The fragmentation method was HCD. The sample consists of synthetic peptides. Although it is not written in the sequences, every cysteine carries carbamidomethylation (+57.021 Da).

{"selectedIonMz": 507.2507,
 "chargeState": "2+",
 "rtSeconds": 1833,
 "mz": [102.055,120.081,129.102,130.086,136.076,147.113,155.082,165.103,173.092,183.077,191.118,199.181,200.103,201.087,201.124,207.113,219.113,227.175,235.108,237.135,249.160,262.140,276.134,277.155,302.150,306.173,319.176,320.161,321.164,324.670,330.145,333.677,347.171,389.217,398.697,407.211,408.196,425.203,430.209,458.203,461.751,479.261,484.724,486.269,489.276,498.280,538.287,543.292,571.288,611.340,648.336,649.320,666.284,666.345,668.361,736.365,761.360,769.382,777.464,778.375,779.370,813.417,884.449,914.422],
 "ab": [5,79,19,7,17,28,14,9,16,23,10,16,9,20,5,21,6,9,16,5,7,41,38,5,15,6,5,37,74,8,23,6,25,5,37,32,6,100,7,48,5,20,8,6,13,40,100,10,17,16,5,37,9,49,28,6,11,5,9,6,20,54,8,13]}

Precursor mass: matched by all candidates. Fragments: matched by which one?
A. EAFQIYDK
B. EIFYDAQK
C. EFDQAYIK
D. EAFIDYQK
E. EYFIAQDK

A, which is EAFQIYDK.

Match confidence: firm, 99%
Ion assignments: 102.055 is a1, 120.081 is imm(F), 129.102 is y1-H2O, 130.086 is y1-NH3, 136.076 is imm(Y), 147.113 is y1, 173.092 is a2, 183.077 is b2-H2O, 191.118 is int AF-CO, 201.087 is b2, 219.113 is int AF, 249.160 is int IY-CO, 262.140 is y2, 276.134 is int FQ, 277.155 is int IY, 320.161 is a3, 324.670 is y5-H2O++, 330.145 is b3-H2O, 333.677 is y5++, 347.171 is int AFQ, 389.217 is int FQI, 398.697 is y6-NH3++, 407.211 is y6++, 425.203 is y3, 458.203 is b4-H2O, 538.287 is y4, 571.288 is b5-H2O, 648.336 is y5-H2O, 649.320 is y5-NH3, 666.345 is y5, 813.417 is y6, 884.449 is y7